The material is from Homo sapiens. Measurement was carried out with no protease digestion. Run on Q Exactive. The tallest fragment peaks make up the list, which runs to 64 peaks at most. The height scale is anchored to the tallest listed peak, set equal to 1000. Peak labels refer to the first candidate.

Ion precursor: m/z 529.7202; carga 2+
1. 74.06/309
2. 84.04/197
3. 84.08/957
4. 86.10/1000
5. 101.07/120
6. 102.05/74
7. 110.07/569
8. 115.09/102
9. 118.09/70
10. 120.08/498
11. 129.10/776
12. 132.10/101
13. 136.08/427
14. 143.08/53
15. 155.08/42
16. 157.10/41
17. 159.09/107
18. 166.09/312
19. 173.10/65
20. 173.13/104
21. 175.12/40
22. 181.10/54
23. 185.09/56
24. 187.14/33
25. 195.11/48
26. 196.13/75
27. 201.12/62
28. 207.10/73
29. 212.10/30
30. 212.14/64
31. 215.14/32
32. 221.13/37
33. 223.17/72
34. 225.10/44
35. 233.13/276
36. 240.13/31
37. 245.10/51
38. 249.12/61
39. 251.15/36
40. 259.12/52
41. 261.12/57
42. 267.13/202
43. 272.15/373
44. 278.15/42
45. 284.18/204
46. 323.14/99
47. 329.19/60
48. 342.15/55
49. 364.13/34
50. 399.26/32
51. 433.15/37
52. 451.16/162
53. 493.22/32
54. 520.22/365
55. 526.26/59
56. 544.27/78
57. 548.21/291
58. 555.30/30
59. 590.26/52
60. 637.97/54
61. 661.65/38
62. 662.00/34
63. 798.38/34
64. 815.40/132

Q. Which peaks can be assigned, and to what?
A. y1 (166.09) | y2 (267.13) | b2 (261.12) | b3 (364.13) | b4 (451.16) | b5 (548.21) | y2-H2O (249.12) | y5-CH4SO (544.27) | y5-H2O (590.26) | b4-H2O (433.15) | a2 (233.13) | internal PPM[+15.9949] (342.15) | Imm-T (74.06) | Imm-F (120.08) | Imm-Y (136.08)

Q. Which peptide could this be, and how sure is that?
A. PYCSPPM[+15.9949]TF
Confidence: 99%
Alternatives: none

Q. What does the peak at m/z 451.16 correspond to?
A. m/z 451.16 is labelled b4, which refers to the first 4 residues (PYCS), charge 1+.